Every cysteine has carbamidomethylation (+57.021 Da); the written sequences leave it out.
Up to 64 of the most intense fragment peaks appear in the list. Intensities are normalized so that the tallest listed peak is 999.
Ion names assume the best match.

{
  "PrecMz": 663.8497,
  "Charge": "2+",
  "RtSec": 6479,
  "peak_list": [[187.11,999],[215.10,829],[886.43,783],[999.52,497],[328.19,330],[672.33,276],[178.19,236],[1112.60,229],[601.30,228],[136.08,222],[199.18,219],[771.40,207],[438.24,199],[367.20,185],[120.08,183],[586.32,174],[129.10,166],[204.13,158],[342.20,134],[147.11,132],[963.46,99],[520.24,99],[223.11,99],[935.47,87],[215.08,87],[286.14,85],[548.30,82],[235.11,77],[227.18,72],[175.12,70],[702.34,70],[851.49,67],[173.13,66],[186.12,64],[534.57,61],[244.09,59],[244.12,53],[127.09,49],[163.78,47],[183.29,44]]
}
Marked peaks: 147.11 y1 +K, 204.13 y2 +G, 367.20 y3 +Y, 438.24 y4 +A, 601.30 y5 +Y, 672.33 y6 +A, 771.40 y7 +V, 886.43 y8 +D, 999.52 y9 +L, 1112.60 y10 +L, 215.10 b2 +DV, 328.19 b3 +L, 129.10 y1-H2O, 186.12 y2-H2O, 548.30 y10-NH3++, 187.11 a2, 199.18 internal LL-CO, 227.18 internal LL, 235.11 internal AY, 286.14 internal DVA, 342.20 internal LLD, 136.08 immonium Y
Sequences that fit:
  DVLLDVAYAYGK 0.99
Mods: none
Formula: C62H95N13O19
Mass error: -1.4 ppm
Backbone bonds with an ion: 10 of 11
Protein match: FAST kinase domain-containing protein 4 (TBRG4, Q969Z0)
Position in protein: 293-304
Precursor neutral mass: 1325.685 Da

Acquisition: The origin of the sample is Homo sapiens. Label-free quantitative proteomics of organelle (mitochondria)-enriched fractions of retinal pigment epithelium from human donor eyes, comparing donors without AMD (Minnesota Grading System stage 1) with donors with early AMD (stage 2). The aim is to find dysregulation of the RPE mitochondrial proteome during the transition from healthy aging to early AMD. The sample: material: retinal pigment epithelium, organelle-enriched fraction; clinical group: early AMD (Minnesota Grading System stage 2). Digestion was done with trypsin. Tandem mass spectra were obtained on Orbitrap Fusion Lumos.